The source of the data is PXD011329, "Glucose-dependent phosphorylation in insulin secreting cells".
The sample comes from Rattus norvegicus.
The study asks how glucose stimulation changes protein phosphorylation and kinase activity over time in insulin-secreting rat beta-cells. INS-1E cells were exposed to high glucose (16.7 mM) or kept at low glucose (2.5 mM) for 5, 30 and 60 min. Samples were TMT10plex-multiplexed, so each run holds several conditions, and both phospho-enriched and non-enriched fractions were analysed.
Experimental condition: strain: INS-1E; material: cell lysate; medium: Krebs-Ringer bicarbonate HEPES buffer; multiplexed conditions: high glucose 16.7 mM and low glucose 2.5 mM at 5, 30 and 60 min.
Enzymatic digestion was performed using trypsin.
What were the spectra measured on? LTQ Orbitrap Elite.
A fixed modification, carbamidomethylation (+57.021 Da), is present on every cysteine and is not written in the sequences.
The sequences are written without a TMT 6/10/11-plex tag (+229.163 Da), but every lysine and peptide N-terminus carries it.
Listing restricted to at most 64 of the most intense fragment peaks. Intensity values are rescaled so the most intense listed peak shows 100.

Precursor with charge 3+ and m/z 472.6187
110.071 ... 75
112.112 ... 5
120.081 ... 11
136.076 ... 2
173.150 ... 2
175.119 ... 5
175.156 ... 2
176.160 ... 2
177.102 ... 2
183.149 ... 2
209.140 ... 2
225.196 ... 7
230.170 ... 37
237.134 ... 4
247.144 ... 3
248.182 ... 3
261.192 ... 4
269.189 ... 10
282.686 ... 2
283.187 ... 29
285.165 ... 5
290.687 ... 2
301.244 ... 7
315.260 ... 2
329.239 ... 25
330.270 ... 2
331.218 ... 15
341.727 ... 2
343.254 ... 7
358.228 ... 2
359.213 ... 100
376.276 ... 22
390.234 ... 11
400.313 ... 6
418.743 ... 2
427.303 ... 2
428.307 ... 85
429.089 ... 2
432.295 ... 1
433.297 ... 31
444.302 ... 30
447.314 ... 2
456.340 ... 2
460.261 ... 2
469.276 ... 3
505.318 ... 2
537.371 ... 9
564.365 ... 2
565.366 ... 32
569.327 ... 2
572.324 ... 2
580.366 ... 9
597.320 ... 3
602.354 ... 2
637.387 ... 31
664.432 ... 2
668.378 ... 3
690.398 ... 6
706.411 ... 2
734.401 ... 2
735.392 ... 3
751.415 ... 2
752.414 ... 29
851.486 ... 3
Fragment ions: 376.28 = y1 +K; 433.30 = y2 +G; 580.37 = y3 +F; 290.69 = y3^2+; 637.39 = y4 +G; 752.41 = y5 +N[+0.9840]; 851.49 = y6 +V; 329.24 = b1 +V; 428.31 = b2 +V; 565.37 = b3 +H; 283.19 = b3^2+; 664.43 = b4 +V; 390.23 = b5^2+ +N[+0.9840]; 418.74 = b6^2+ +G; 735.39 = y5-NH3; 301.24 = a1; 400.31 = a2; 537.37 = a3; 209.14 = internal-VH-CO; 237.13 = internal-VH; 110.07 = Imm-H; 120.08 = Imm-F; 230.17 = tag ion
Best hit: VVHVN[+0.9840]GFGK (firm, 99%)
Elemental formula: C60[13C]8H108N14[15N]2O16
Protein match: Dihydrolipoyl dehydrogenase, mitochondrial (Dld, Q6P6R2)
Protein's organism: Rattus norvegicus
Stretches of unproven order: none